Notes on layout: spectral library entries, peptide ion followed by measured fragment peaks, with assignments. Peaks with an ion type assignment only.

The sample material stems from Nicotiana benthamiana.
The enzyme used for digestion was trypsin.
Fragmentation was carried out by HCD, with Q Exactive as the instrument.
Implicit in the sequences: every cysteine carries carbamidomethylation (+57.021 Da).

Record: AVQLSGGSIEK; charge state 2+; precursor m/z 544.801
171.113,"329" b2+
201.124,"44" int(LS)
214.155,"125" int(QL-CO)
225.123,"58" int(IE-H2O)
228.134,"96" int(VQ)
242.149,"61" int(QL)
243.135,"35" int(IE)
258.146,"105" y2-H2O+
271.176,"24" a3+
276.156,"126" y2+
299.172,"512" b3+
339.177,"101" y7++
389.239,"58" y3+
412.255,"42" b4+
450.743,"394" y9-H2O++
476.275,"55" y4+
533.293,"117" y5+
590.314,"403" y6+
659.337,"59" y7-H2O+
677.347,"999" y7+
790.432,"655" y8+
900.480,"71" y9-H2O+
901.463,"306" y9-NH3+
918.487,"311" y9+
Estimated probability: 99%

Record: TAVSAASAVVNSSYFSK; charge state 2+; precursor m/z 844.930
159.076,"92" int(SA)
173.092,"799" b2+
187.107,"117" int(VS)
230.113,"110" int(SAA)
234.144,"165" y2+
240.133,"148" int(AVS-H2O)
244.165,"103" a3+
258.143,"144" int(AVS)
272.159,"228" b3+
329.181,"93" int(AVSA)
341.182,"154" b4-H2O+
359.191,"113" b4+
381.212,"260" y3+
400.219,"106" int(VVNS)
412.217,"280" b5-H2O+
430.228,"110" b5+
483.256,"156" b6-H2O+
501.266,"160" b6+
544.275,"205" y4+
570.289,"127" b7-H2O+
631.308,"174" y5+
641.328,"185" b8-H2O+
659.336,"125" b8+
718.339,"255" y6+
832.382,"503" y7+
931.448,"832" y8+
1030.517,"745" y9+
1101.554,"491" y10+
1170.578,"87" y11-H2O+
1171.571,"93" y11-H2O+ iso1
1188.587,"999" y11+
1259.626,"753" y12+
1330.654,"314" y13+
1417.692,"609" y14+
Estimated probability: 99%

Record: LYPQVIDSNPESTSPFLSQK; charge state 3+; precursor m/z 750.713
199.108,"194" int(PE-CO)
200.140,"161" int(QV-CO)
217.134,"89" int(PF-CO)
226.119,"428" int(PQ)
227.102,"401" int(PE)
228.134,"89" int(QV)
245.128,"106" int(PF)
249.159,"466" a2+
258.145,"93" y2-NH3+
277.154,"136" b2+
314.135,"97" int(PES)
325.187,"492" int(PQV)
360.209,"117" y6++
362.203,"329" y3+
438.270,"273" int(PQVI)
475.287,"105" y4+
553.300,"263" int(PQVID)
601.330,"111" b5+
601.814,"329" y11-H2O++
610.812,"345" y11++
622.348,"84" y5+
640.330,"101" int(PQVIDS)
714.421,"152" b6+
719.413,"878" y6+
806.440,"339" y7+
907.490,"290" y8+
994.521,"999" y9+
1013.502,"98" b9-NH3+
1030.513,"116" b9+
1105.544,"114" y10-H2O+
1123.562,"179" y10+
1220.615,"427" y11+
Estimated probability: 99%

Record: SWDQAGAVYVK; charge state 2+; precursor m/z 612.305
159.091,"105" Imm-W
228.133,"59" int(GAV)
235.144,"60" int(VY-CO)
244.092,"105" int(DQ)
246.123,"999" a2+
246.179,"154" y2+
263.138,"50" int(VY)
274.118,"573" b2+
302.113,"67" int(WD)
389.144,"157" b3+
391.195,"84" int(GAVY)
409.244,"318" y3+
508.312,"100" y4+
562.317,"91" y5-NH3+
579.350,"55" y5+
636.369,"418" y6+
707.408,"370" y7+
818.442,"220" y8-NH3+
835.464,"172" y8+
933.467,"85" y9-NH3+
950.491,"786" y9+
Estimated probability: 99%